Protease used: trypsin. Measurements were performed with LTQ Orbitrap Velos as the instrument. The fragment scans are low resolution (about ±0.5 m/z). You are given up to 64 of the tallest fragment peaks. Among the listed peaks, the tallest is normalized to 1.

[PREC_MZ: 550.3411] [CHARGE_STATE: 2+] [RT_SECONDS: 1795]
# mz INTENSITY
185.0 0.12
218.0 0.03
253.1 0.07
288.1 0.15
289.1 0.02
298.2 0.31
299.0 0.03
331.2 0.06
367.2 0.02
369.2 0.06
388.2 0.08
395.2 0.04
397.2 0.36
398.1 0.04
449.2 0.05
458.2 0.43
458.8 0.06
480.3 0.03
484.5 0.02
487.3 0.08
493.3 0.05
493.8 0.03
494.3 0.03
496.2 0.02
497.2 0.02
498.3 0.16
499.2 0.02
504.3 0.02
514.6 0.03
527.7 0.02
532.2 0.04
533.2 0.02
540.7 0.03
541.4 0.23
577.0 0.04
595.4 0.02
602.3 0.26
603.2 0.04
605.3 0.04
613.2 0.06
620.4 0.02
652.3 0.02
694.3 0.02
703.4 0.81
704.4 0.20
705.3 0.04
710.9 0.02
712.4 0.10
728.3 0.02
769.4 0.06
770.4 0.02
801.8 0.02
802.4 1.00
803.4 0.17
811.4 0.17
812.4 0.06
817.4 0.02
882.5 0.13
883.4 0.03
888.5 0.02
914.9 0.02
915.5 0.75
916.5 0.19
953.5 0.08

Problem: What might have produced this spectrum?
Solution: ALIVTDVGLAK, probability 99%

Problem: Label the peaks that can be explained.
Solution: y8 at 802.4, y7 at 703.4, y9 at 915.5, y9 2+ at 458.2, b4 at 397.2, b3 at 298.2, y6 at 602.3, precursor-H2O 2+ at 541.4, y7 isotope at 704.4, y9 isotope at 916.5, y8 isotope at 803.4, b5 at 498.3, b9 at 882.5, b2 at 185.0, b7 at 712.4, y4 at 388.2, b10 at 953.5, y5 at 487.3, b8 at 769.4, y3 at 331.2, a4 at 369.2, b6 at 613.2, y6 isotope at 603.2, b4 isotope at 398.1, b9 isotope at 883.4, y2 at 218.0, b5-H2O at 480.3, b6-H2O at 595.4, b5 isotope at 499.2, b8 isotope at 770.4

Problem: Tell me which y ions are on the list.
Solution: y2, y3, y4, y5, y6, y7, y8 and y9.